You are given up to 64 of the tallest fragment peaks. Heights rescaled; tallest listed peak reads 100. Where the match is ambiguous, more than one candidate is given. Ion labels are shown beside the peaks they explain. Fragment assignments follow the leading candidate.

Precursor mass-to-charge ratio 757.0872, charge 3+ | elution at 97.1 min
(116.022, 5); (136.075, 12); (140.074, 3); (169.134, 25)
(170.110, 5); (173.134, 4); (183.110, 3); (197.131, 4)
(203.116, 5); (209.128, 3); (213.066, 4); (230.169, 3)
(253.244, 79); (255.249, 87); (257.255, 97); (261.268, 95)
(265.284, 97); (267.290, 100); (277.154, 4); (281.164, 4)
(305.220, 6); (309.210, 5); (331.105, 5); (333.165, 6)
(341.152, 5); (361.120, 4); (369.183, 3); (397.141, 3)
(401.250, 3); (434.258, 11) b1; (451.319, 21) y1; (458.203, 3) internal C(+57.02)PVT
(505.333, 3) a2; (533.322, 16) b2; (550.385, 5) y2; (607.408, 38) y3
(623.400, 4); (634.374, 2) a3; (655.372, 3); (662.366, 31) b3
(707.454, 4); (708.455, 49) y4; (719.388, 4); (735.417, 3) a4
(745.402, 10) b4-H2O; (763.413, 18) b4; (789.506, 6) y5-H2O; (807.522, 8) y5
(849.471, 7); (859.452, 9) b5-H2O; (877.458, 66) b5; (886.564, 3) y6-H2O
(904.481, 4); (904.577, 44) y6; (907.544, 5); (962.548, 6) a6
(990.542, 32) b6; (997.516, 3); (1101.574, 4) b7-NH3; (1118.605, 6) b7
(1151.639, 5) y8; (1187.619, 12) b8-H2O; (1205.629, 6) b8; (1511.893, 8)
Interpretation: (+304.21)-EVETNLQSC(+57.02)PVTGVK(+304.21) [99%]
Explained intensity: 37%
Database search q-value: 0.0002
Stretches of unproven order: none

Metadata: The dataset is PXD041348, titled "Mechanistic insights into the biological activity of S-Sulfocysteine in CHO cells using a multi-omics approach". The biological material was derived from Cricetulus griseus. Sample details: run type: fraction series; strain: CHO-K1 GS; material: cells; extract: tryptic peptides, high pH reversed-phase fraction; fraction: fraction 2. Digestion protease: trypsin. The instrument used was timsTOF Pro.